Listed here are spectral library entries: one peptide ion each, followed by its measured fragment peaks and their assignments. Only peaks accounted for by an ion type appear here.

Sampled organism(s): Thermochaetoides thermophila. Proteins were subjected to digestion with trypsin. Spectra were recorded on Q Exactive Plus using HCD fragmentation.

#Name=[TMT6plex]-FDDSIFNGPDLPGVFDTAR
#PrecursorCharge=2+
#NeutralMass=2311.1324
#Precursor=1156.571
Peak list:
175.118 2356 <y1>
230.169 5408 <whole tag>
347.202 4209 <y3>
377.237 1543 <b1>
492.265 3207 <b2>
516.243 1165 <int. PGVFD>
607.291 8038 <b3>
694.322 4019 <b4>
779.412 2712 <a5>
807.407 4077 <b5>
862.440 4259 <y8>
954.475 2459 <b6>
975.524 9999 <y9>
1068.518 3315 <b7>
1125.544 2147 <b8>
1148.065 3065 <prec-NH3^2+>
1187.601 1713 <y11>
1244.625 2823 <y12>
1320.600 1180 <b10-NH3>
1337.618 4414 <b10>
1358.663 2127 <y13>
1450.694 1883 <b11>
1505.734 1575 <y14>
1705.847 1535 <y16>
Confidence in the match: 0.99

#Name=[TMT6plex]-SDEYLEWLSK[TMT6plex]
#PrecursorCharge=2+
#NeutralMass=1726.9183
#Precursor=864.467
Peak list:
159.091 2987 <Imm-W>
230.169 9999 <whole tag>
376.275 7163 <y1>
432.227 3633 <b2>
463.307 4179 <y2>
561.270 2874 <b3>
576.391 3216 <y3>
724.334 2022 <b4>
762.471 3942 <y4>
837.416 2606 <b5>
855.457 2325 <prec-H2O^2+>
874.481 1823 <y5-NH3>
966.458 7554 <b6>
1152.533 3470 <b7>
1167.653 1768 <y7>
1265.618 2158 <b8>
Confidence in the match: 0.99

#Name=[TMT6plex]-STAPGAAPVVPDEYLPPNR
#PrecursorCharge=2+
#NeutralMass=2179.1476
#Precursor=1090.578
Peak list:
230.169 4065 <whole tag>
297.154 1057 <int. APGA>
317.201 2481 <b1>
418.248 4690 <b2>
461.291 4267 <a3>
466.240 2776 <y4-NH3>
471.274 1627 <b3-H2O>
483.266 5172 <y4>
489.285 9999 <b3>
643.361 1283 <b5>
686.401 2159 <a6>
714.397 5701 <b6>
757.439 1300 <a7>
759.412 2194 <y6>
785.434 7516 <b7>
888.455 6296 <y7>
981.553 2348 <b9>
1080.621 4010 <b10>
1082.072 2651 <prec-NH3^2+>
1100.534 5782 <y9>
1199.600 1004 <y10>
1292.704 1085 <b12>
1395.722 7766 <y12>
1466.766 2195 <y13>
1691.874 5369 <y16>
Confidence in the match: 0.99

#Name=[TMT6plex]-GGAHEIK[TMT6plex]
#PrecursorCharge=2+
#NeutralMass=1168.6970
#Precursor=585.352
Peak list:
110.071 1747 <Imm-H>
230.170 9999 <whole tag>
287.191 1276 <b1>
344.211 1502 <b2>
376.274 7701 <y1>
387.254 2047 <a3>
415.248 3703 <b3>
489.358 6820 <y2>
524.313 1338 <a4>
552.308 4336 <b4>
576.349 1757 <prec-H2O^2+>
618.400 4408 <y3>
653.356 1262 <a5>
681.351 9486 <b5>
755.459 3890 <y4>
794.436 5052 <b6>
883.514 1503 <y6>
Confidence in the match: 0.99